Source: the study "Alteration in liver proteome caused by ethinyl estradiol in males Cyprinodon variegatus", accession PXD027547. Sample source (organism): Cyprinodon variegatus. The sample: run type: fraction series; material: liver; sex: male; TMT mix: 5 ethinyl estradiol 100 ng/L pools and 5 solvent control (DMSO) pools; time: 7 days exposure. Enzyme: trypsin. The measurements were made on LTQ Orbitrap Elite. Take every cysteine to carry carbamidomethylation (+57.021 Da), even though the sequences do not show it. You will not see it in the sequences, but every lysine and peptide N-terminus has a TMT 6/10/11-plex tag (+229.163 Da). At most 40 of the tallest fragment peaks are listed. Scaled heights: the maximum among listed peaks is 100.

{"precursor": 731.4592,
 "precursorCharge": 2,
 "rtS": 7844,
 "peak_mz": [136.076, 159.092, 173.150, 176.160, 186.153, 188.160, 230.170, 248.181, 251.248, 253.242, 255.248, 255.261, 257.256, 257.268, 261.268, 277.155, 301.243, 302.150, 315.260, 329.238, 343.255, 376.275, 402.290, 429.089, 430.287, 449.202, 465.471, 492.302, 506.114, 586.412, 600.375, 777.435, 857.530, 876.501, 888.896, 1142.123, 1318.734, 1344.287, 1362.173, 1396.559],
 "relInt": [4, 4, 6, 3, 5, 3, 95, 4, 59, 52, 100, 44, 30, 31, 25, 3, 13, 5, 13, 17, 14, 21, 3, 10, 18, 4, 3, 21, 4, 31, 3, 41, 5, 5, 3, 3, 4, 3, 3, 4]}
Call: VYLGDVPLK (confident, 99%)
Elemental formula: C64[13C]8H118N12[15N]2O17 | Share of listed intensity explained: 36% | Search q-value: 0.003 | Organism: Cyprinodon variegatus | Measured neutral mass: 1460.904 Da | Residues the ladder does not order: G4-D5, P7-L8
Matched peaks:
376.275	y1
586.412	y3
857.530	y6
329.238	b1
492.302	b2
777.435	b5
876.501	b6
301.243	a1
449.202	internal YLGD
136.076	Y immonium
230.170	tag ion